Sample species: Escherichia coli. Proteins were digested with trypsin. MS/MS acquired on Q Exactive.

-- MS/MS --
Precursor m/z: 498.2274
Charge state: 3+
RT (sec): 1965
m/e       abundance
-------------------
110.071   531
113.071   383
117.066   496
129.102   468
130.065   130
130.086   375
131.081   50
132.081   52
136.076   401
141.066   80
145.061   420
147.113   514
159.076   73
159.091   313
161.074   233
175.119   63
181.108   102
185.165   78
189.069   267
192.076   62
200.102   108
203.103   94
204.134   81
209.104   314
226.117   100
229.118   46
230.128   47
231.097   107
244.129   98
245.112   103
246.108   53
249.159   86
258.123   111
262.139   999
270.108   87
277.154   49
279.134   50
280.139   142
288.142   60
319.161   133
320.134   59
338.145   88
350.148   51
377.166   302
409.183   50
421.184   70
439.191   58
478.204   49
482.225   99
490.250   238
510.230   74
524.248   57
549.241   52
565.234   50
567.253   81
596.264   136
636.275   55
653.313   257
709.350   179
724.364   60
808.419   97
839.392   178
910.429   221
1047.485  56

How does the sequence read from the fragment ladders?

The 3+ precursor ion, m/z 498.2274, has neutral mass 1491.660 Da.

In the y series, reading runs from the C-terminus and begins at water plus a proton (19.018):
y1 147.113: +128.095 = K
y2 262.139: +115.026 = D
y3 377.166: +115.027 = D
y4 490.250: +113.084 = L/I
y5 653.313: +163.063 = Y
y6 839.392: +186.079 = W
y7 910.429: +71.037 = A
y8 1047.485: +137.056 = H
How far from the last y ion to MH+? 445.18 = a gap, left open

Beginning at a proton (1.007), read the b ions from the N-terminus:
b2 145.061: +144.054 = a gap that may be G + S (this step gives no order)
b3 246.108: +101.047 = T

b 246.108 plus y 1047.485 differs from the neutral mass plus two protons by 200.08 = a gap that may be A + E (this step gives no order)

These singly charged ions give only part of the sequence: (144.054 Da)T(200.08 Da)HAWYLDDK. Mass does not tell L from I, so L stands for either.

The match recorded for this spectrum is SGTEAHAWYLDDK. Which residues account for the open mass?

Gap 144.054 -> SG (144.053)
Gap 200.08 -> EA (200.080)
Peptide mass: 1491.663 Da (calculated).

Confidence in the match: 0.99
Fragment assignments:
mz,ion
262.139,y2
110.071,immonium H
147.113,y1
117.066,a2
129.102,y1-18
145.061,b2
136.076,immonium Y
130.086,y1-17
209.104,internal AH
159.091,immonium W
377.166,y3
653.313,y5
490.250,y4
910.429,y7
839.392,y6
280.139,internal AHA
258.123,internal AW
231.097,internal TE
245.112,y2-17
181.108,internal AH-28
244.129,y2-18
203.103,internal TE-28
338.145,internal EAH
249.159,internal YL-28
141.066,internal GT-18
159.076,internal GT
421.184,internal AWY
320.134,internal EAH-18
439.191,internal TEAH
524.248,y8^2
1047.485,y8
636.275,b7-18
246.108,b3
350.148,internal WY
565.234,b6-18
409.183,internal EAHA
131.081,internal GT-28
277.154,internal YL
230.128,internal AW-28
229.118,internal LD